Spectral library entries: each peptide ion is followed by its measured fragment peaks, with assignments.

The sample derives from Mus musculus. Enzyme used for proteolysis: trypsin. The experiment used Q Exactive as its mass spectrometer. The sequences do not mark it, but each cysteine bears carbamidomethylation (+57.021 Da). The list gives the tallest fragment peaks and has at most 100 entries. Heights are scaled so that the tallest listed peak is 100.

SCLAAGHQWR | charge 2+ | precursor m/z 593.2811
BEGIN PEAKS
* peak_mz = 102.9819 | ab = 4.8
* peak_mz = 105.0660 | ab = 19.9
* peak_mz = 110.0713 | ab = 6.7 | id = Imm-H
* peak_mz = 117.1732 | ab = 6.3
* peak_mz = 120.0806 | ab = 19.8
* peak_mz = 125.8364 | ab = 4.6
* peak_mz = 127.0866 | ab = 8.6
* peak_mz = 129.1019 | ab = 29.5
* peak_mz = 130.0858 | ab = 5.1
* peak_mz = 134.5089 | ab = 8.0
* peak_mz = 147.1129 | ab = 9.5
* peak_mz = 155.9973 | ab = 6.4
* peak_mz = 157.0968 | ab = 28.8
* peak_mz = 167.8098 | ab = 5.4
* peak_mz = 169.1329 | ab = 31.0
* peak_mz = 175.1189 | ab = 7.2 | id = y1
* peak_mz = 185.0915 | ab = 26.1
* peak_mz = 197.1280 | ab = 21.4
* peak_mz = 201.1228 | ab = 6.3
* peak_mz = 204.0267 | ab = 4.7
* peak_mz = 212.4116 | ab = 4.7
* peak_mz = 213.0330 | ab = 7.3
* peak_mz = 215.0362 | ab = 21.5
* peak_mz = 220.0183 | ab = 4.9
* peak_mz = 220.0746 | ab = 6.9 | id = a2
* peak_mz = 244.9107 | ab = 5.6
* peak_mz = 248.0696 | ab = 54.5 | id = b2
* peak_mz = 270.1439 | ab = 31.3
* peak_mz = 277.5530 | ab = 5.6
* peak_mz = 306.1956 | ab = 5.9
* peak_mz = 311.6898 | ab = 5.4
* peak_mz = 329.9541 | ab = 6.9
* peak_mz = 361.1518 | ab = 13.7 | id = b3
* peak_mz = 361.1954 | ab = 7.2 | id = y2
* peak_mz = 378.9539 | ab = 5.8
* peak_mz = 479.7882 | ab = 9.1
* peak_mz = 489.2585 | ab = 7.0 | id = y3
* peak_mz = 571.2968 | ab = 6.4
* peak_mz = 591.3226 | ab = 10.1
* peak_mz = 649.3669 | ab = 11.8
* peak_mz = 678.1563 | ab = 7.5
* peak_mz = 683.3351 | ab = 52.1 | id = y5
* peak_mz = 692.3721 | ab = 12.5
* peak_mz = 754.3724 | ab = 62.9 | id = y6
* peak_mz = 762.4516 | ab = 17.2
* peak_mz = 805.4570 | ab = 14.2
* peak_mz = 825.4095 | ab = 100.0 | id = y7
* peak_mz = 845.0997 | ab = 8.7
* peak_mz = 938.4935 | ab = 71.1 | id = y8
* peak_mz = 958.5733 | ab = 20.2
* peak_mz = 1001.5790 | ab = 31.8
END PEAKS
How sure: very strong, 99%

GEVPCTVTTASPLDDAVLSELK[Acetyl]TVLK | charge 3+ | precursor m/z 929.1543
BEGIN PEAKS
* peak_mz = 120.0807 | ab = 3.1
* peak_mz = 126.0912 | ab = 13.5 | id = Imm-K(ac)-NH3
* peak_mz = 129.1021 | ab = 8.2 | id = y1-H2O
* peak_mz = 130.0861 | ab = 7.9 | id = y1-NH3
* peak_mz = 143.1174 | ab = 2.7 | id = Imm-K(ac)
* peak_mz = 147.1125 | ab = 18.5 | id = y1
* peak_mz = 159.0761 | ab = 5.9 | id = a2
* peak_mz = 173.1283 | ab = 3.7 | id = int. TV-CO
* peak_mz = 183.1125 | ab = 2.9 | id = int. TV-H2O
* peak_mz = 183.1487 | ab = 5.2 | id = int. PL-CO
* peak_mz = 185.1642 | ab = 3.9
* peak_mz = 187.0707 | ab = 24.9 | id = b2
* peak_mz = 201.1229 | ab = 5.3 | id = int. TV
* peak_mz = 211.1437 | ab = 4.1 | id = int. PL
* peak_mz = 214.0279 | ab = 2.5
* peak_mz = 217.0815 | ab = 3.2 | id = int. SE
* peak_mz = 230.0948 | ab = 3.0 | id = int. PC-CO
* peak_mz = 254.1492 | ab = 2.8
* peak_mz = 258.0899 | ab = 12.0 | id = int. PC
* peak_mz = 258.1438 | ab = 3.5 | id = a3
* peak_mz = 260.1962 | ab = 17.4 | id = y2
* peak_mz = 284.1959 | ab = 3.5 | id = int. LK[Acetyl]
* peak_mz = 286.1389 | ab = 12.1 | id = b3
* peak_mz = 302.0973 | ab = 3.3 | id = int. DDA
* peak_mz = 312.1548 | ab = 2.5 | id = int. LSE-H2O
* peak_mz = 326.1700 | ab = 13.1 | id = int. EVP
* peak_mz = 330.1646 | ab = 2.7 | id = int. LSE
* peak_mz = 341.1273 | ab = 8.7 | id = int. PCT-H2O
* peak_mz = 353.2172 | ab = 3.1 | id = int. K[Acetyl]TV-H2O
* peak_mz = 359.1372 | ab = 9.1 | id = int. PCT
* peak_mz = 359.2642 | ab = 8.2 | id = y3
* peak_mz = 367.2329 | ab = 5.0 | id = int. LK[Acetyl]T-H2O
* peak_mz = 371.2279 | ab = 3.5 | id = int. K[Acetyl]TV
* peak_mz = 385.2424 | ab = 2.6 | id = int. LK[Acetyl]T
* peak_mz = 413.2018 | ab = 5.7 | id = int. SPLD
* peak_mz = 414.1786 | ab = 3.2
* peak_mz = 430.2115 | ab = 2.5
* peak_mz = 440.1938 | ab = 5.0
* peak_mz = 441.1970 | ab = 42.3 | id = int. PLDD
* peak_mz = 458.2051 | ab = 12.8 | id = int. VPCT
* peak_mz = 460.3117 | ab = 31.0 | id = y4
* peak_mz = 484.2383 | ab = 3.4
* peak_mz = 484.3114 | ab = 2.6 | id = int. LK[Acetyl]TV
* peak_mz = 500.2700 | ab = 4.2 | id = int. SELK[Acetyl]
* peak_mz = 512.2338 | ab = 11.2 | id = int. PLDDA
* peak_mz = 512.2715 | ab = 2.5
* peak_mz = 528.2294 | ab = 14.9
* peak_mz = 530.2441 | ab = 4.4
* peak_mz = 541.2428 | ab = 5.4
* peak_mz = 559.2527 | ab = 6.3 | id = int. PCTVT
* peak_mz = 581.2539 | ab = 2.5
* peak_mz = 583.3091 | ab = 5.0
* peak_mz = 595.3458 | ab = 3.1
* peak_mz = 599.2661 | ab = 11.2
* peak_mz = 611.3018 | ab = 7.0 | id = int. PLDDAV
* peak_mz = 624.2797 | ab = 3.0
* peak_mz = 630.4170 | ab = 29.3 | id = y5
* peak_mz = 642.2915 | ab = 4.2
* peak_mz = 644.2687 | ab = 8.5 | id = b6
* peak_mz = 660.2996 | ab = 3.3 | id = int. PCTVTT
* peak_mz = 682.3704 | ab = 4.7
* peak_mz = 695.3145 | ab = 4.2
* peak_mz = 696.3901 | ab = 3.7
* peak_mz = 698.3345 | ab = 3.5
* peak_mz = 713.3265 | ab = 7.7
* peak_mz = 715.3409 | ab = 4.1 | id = a7
* peak_mz = 725.3237 | ab = 4.3 | id = b7-H2O
* peak_mz = 731.3372 | ab = 7.8
* peak_mz = 743.3386 | ab = 16.7 | id = b7
* peak_mz = 743.5012 | ab = 30.4 | id = y6
* peak_mz = 771.3517 | ab = 3.0
* peak_mz = 782.3455 | ab = 5.2
* peak_mz = 795.4584 | ab = 7.5
* peak_mz = 800.3580 | ab = 12.4
* peak_mz = 813.4695 | ab = 3.6
* peak_mz = 818.3702 | ab = 13.6
* peak_mz = 841.9794 | ab = 4.0 | id = y15++
* peak_mz = 844.3852 | ab = 5.5 | id = b8
* peak_mz = 872.4010 | ab = 5.8
* peak_mz = 872.5424 | ab = 29.8 | id = y7
* peak_mz = 900.4258 | ab = 2.7
* peak_mz = 941.5649 | ab = 4.1 | id = y8-H2O
* peak_mz = 945.4336 | ab = 2.7 | id = b9
* peak_mz = 959.5748 | ab = 100.0 | id = y8
* peak_mz = 971.4662 | ab = 2.8
* peak_mz = 998.4605 | ab = 3.2 | id = b10-H2O
* peak_mz = 1016.4694 | ab = 12.0 | id = b10
* peak_mz = 1054.6498 | ab = 4.3 | id = y9-H2O
* peak_mz = 1072.6586 | ab = 90.0 | id = y9
* peak_mz = 1085.4874 | ab = 4.1 | id = b11-H2O
* peak_mz = 1103.5044 | ab = 14.7 | id = b11
* peak_mz = 1171.7266 | ab = 24.3 | id = y10
* peak_mz = 1240.5497 | ab = 5.1
* peak_mz = 1242.7651 | ab = 5.1 | id = y11
* peak_mz = 1258.5646 | ab = 10.5
* peak_mz = 1311.5856 | ab = 3.4
* peak_mz = 1329.5979 | ab = 20.1
* peak_mz = 1357.7877 | ab = 3.2 | id = y12
* peak_mz = 1472.8210 | ab = 3.6 | id = y13
* peak_mz = 1614.7249 | ab = 3.1 | id = b16
END PEAKS
How sure: very strong, 99%

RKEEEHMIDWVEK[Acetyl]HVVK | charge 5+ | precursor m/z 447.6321
BEGIN PEAKS
* peak_mz = 102.0552 | ab = 3.2 | id = Imm-E
* peak_mz = 102.9837 | ab = 1.1
* peak_mz = 104.0531 | ab = 10.2 | id = Imm-M
* peak_mz = 110.0715 | ab = 13.5 | id = Imm-H
* peak_mz = 126.0912 | ab = 9.1 | id = Imm-K(ac)-NH3
* peak_mz = 129.1021 | ab = 9.7 | id = y1-H2O
* peak_mz = 130.0649 | ab = 11.5
* peak_mz = 130.0861 | ab = 9.9 | id = y1-NH3
* peak_mz = 132.0806 | ab = 4.8
* peak_mz = 143.0449 | ab = 1.4
* peak_mz = 147.1125 | ab = 16.5 | id = y1
* peak_mz = 149.0231 | ab = 35.2
* peak_mz = 159.0913 | ab = 30.2 | id = Imm-W
* peak_mz = 167.0335 | ab = 9.1
* peak_mz = 170.0595 | ab = 3.0
* peak_mz = 184.1121 | ab = 1.1
* peak_mz = 187.0862 | ab = 3.2
* peak_mz = 201.1228 | ab = 1.5 | id = int. ID-CO
* peak_mz = 209.1388 | ab = 2.6 | id = int. HV-CO
* peak_mz = 217.1363 | ab = 4.2
* peak_mz = 228.1699 | ab = 1.2 | id = y2-H2O
* peak_mz = 229.1175 | ab = 3.7 | id = int. ID
* peak_mz = 237.0754 | ab = 8.7
* peak_mz = 237.1339 | ab = 4.8 | id = int. HV
* peak_mz = 246.1806 | ab = 8.2 | id = y2
* peak_mz = 258.1594 | ab = 3.2
* peak_mz = 274.1177 | ab = 10.4 | id = int. DW-CO
* peak_mz = 284.1018 | ab = 3.9
* peak_mz = 302.1125 | ab = 7.7 | id = int. DW
* peak_mz = 308.1697 | ab = 3.6 | id = int. K[Acetyl]H
* peak_mz = 314.1469 | ab = 1.2 | id = b7+++
* peak_mz = 328.1532 | ab = 1.0 | id = b5-NH3++
* peak_mz = 336.2018 | ab = 1.2 | id = int. HVV
* peak_mz = 342.8442 | ab = 2.6
* peak_mz = 345.2482 | ab = 3.7 | id = y3
* peak_mz = 350.5296 | ab = 1.1
* peak_mz = 382.1992 | ab = 1.1
* peak_mz = 399.2231 | ab = 1.1 | id = int. VEK[Acetyl]
* peak_mz = 407.2392 | ab = 3.6 | id = int. K[Acetyl]HV
* peak_mz = 410.2090 | ab = 1.1
* peak_mz = 415.1967 | ab = 1.3 | id = int. IDW
* peak_mz = 419.2017 | ab = 4.3 | id = int. EK[Acetyl]H-H2O
* peak_mz = 437.2125 | ab = 7.4 | id = int. EK[Acetyl]H
* peak_mz = 441.2664 | ab = 1.2
* peak_mz = 442.8778 | ab = 6.5
* peak_mz = 462.7114 | ab = 1.6
* peak_mz = 482.3075 | ab = 9.4 | id = y4
* peak_mz = 506.3074 | ab = 1.3 | id = int. K[Acetyl]HVV
* peak_mz = 508.2859 | ab = 1.2
* peak_mz = 513.2625 | ab = 1.0
* peak_mz = 518.2710 | ab = 1.8
* peak_mz = 525.2914 | ab = 3.6 | id = y8-NH3++
* peak_mz = 533.8062 | ab = 1.1 | id = y8++
* peak_mz = 534.3071 | ab = 1.7
* peak_mz = 536.2819 | ab = 8.8 | id = int. VEK[Acetyl]H
* peak_mz = 576.2665 | ab = 1.4
* peak_mz = 585.7755 | ab = 2.0
* peak_mz = 607.3563 | ab = 1.3
* peak_mz = 617.3398 | ab = 1.0
* peak_mz = 635.3495 | ab = 6.5
* peak_mz = 652.4130 | ab = 15.9 | id = y5
* peak_mz = 655.8130 | ab = 1.0
* peak_mz = 663.8166 | ab = 6.6
* peak_mz = 672.3295 | ab = 3.9 | id = b5
* peak_mz = 677.8114 | ab = 9.0 | id = b10++
* peak_mz = 718.6688 | ab = 1.2
* peak_mz = 763.4415 | ab = 18.8 | id = y6-H2O
* peak_mz = 781.3918 | ab = 38.5 | id = a6
* peak_mz = 781.4557 | ab = 30.0 | id = y6
* peak_mz = 791.3759 | ab = 7.3 | id = b6-H2O
* peak_mz = 809.3879 | ab = 100.0 | id = b6
* peak_mz = 832.1991 | ab = 1.1
* peak_mz = 837.3906 | ab = 1.1
* peak_mz = 847.4082 | ab = 2.6
* peak_mz = 864.4290 | ab = 39.0
* peak_mz = 880.5220 | ab = 25.2 | id = y7
* peak_mz = 882.5187 | ab = 1.5
* peak_mz = 895.4161 | ab = 1.5
* peak_mz = 912.4319 | ab = 8.6 | id = a7
* peak_mz = 936.4547 | ab = 1.2
* peak_mz = 940.4279 | ab = 76.0 | id = b7
* peak_mz = 1025.5140 | ab = 10.9 | id = a8
* peak_mz = 1053.5096 | ab = 6.9 | id = b8
* peak_mz = 1168.5377 | ab = 77.4 | id = b9
* peak_mz = 1181.6304 | ab = 5.9 | id = y9
* peak_mz = 1225.5657 | ab = 3.4
* peak_mz = 1324.6259 | ab = 3.7
* peak_mz = 1355.6226 | ab = 3.8
END PEAKS
How sure: very strong, 99%

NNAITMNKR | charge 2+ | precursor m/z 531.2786
BEGIN PEAKS
* peak_mz = 102.9761 | ab = 1.9
* peak_mz = 103.0959 | ab = 2.2
* peak_mz = 117.1674 | ab = 2.3
* peak_mz = 118.8426 | ab = 1.9
* peak_mz = 122.4418 | ab = 2.6
* peak_mz = 132.8322 | ab = 1.8
* peak_mz = 134.5006 | ab = 3.3
* peak_mz = 136.0760 | ab = 3.1
* peak_mz = 155.9876 | ab = 2.0
* peak_mz = 157.1335 | ab = 2.7
* peak_mz = 158.0922 | ab = 2.4 | id = y1-NH3
* peak_mz = 175.1188 | ab = 11.8 | id = y1
* peak_mz = 184.0714 | ab = 14.5
* peak_mz = 186.0865 | ab = 2.5 | id = int. NA
* peak_mz = 195.0399 | ab = 4.5
* peak_mz = 212.0656 | ab = 17.3 | id = b2-NH3
* peak_mz = 213.8223 | ab = 3.6
* peak_mz = 213.8379 | ab = 2.0
* peak_mz = 214.5716 | ab = 2.7
* peak_mz = 214.5834 | ab = 3.3
* peak_mz = 214.5938 | ab = 4.0
* peak_mz = 222.0867 | ab = 2.9
* peak_mz = 229.0928 | ab = 39.9 | id = b2
* peak_mz = 266.0764 | ab = 3.1
* peak_mz = 283.1031 | ab = 5.3 | id = b3-NH3
* peak_mz = 300.1299 | ab = 31.5 | id = b3
* peak_mz = 407.1411 | ab = 3.0
* peak_mz = 454.4937 | ab = 3.4
* peak_mz = 548.2968 | ab = 11.7 | id = y4
* peak_mz = 649.3433 | ab = 100.0 | id = y5
* peak_mz = 699.6478 | ab = 3.5
* peak_mz = 762.4266 | ab = 62.2 | id = y6
* peak_mz = 816.4373 | ab = 4.3 | id = y7-NH3
* peak_mz = 833.4650 | ab = 42.4 | id = y7
* peak_mz = 954.1841 | ab = 3.6
END PEAKS
How sure: very strong, 99%